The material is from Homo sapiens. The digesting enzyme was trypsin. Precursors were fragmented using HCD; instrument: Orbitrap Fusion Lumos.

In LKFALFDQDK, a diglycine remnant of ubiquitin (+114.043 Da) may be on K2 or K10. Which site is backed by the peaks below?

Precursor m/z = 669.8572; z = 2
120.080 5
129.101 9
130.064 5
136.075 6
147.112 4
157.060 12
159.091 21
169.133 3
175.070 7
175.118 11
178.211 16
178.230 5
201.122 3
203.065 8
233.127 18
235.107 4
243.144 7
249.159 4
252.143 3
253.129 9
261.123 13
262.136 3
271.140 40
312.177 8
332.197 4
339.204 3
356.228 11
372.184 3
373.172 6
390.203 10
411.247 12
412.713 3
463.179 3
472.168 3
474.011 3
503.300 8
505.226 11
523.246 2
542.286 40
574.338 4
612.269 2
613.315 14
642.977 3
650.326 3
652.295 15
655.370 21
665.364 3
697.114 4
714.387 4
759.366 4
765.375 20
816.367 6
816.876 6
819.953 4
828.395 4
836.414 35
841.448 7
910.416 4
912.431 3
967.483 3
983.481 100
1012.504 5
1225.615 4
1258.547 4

LK(gg)FALFDQDK, with K2 as the site. K2, not K10, is consistent with y6 at 765.375, y7 at 836.414 and y8 at 983.481.

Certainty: 99%
Interpreted peaks:
147.11	y1
262.14	y2
390.20	y3
505.23	y4
652.30	y5
765.38	y6
836.41	y7
983.48	y8
1225.62	y9
613.32	y9++
356.23	b2
503.30	b3
574.34	b4
129.10	y1-H2O
372.18	y3-H2O
373.17	y3-NH3
339.20	b2-NH3
332.20	int FAL
120.08	immonium F